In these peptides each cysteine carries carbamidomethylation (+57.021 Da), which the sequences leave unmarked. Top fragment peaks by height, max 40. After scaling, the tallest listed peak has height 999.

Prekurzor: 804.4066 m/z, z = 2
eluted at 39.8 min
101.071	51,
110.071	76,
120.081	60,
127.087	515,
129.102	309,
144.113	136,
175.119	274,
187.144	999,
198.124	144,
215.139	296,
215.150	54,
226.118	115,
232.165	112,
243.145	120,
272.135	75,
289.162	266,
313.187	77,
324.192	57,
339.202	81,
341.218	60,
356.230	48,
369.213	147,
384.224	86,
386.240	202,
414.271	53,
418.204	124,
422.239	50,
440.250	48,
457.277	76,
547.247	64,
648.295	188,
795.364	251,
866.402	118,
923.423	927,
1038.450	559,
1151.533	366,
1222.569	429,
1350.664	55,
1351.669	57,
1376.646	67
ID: [+43.0058]-TIKALDGAFTEENR
Probability correct: 99%
Other contenders: none
Modified residues: carbamylation on the N-terminus | Monoisotopic mass: 1606.7951 Da | Measured neutral mass: 1606.799 Da | Residues whose order the peaks leave open: T1-I2
Fragment annotation: 175.12 = y1, 289.16 = y2, 418.20 = y3, 547.25 = y4, 648.30 = y5, 795.36 = y6, 866.40 = y7, 923.42 = y8, 1038.45 = y9, 1151.53 = y10, 1222.57 = y11, 1350.66 = y12, 386.24 = b3, 457.28 = b4, 272.14 = y2-NH3, 369.21 = b3-NH3, 440.25 = b4-NH3, 120.08 = immonium F, 1351.67 = y12 isotope

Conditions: The sample was sourced from Homo sapiens. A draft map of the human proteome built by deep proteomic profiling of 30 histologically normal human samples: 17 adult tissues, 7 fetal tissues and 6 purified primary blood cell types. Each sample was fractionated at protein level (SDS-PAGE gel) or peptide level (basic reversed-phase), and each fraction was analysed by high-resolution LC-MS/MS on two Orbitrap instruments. Conditions of this sample: clinical group: histologically normal; time: adult; material: platelets; extract: SDS-PAGE gel protein fractionation; method: gel fractionation, LTQ Orbitrap Velos; fraction: 36. The protease here was trypsin. These are HCD spectra.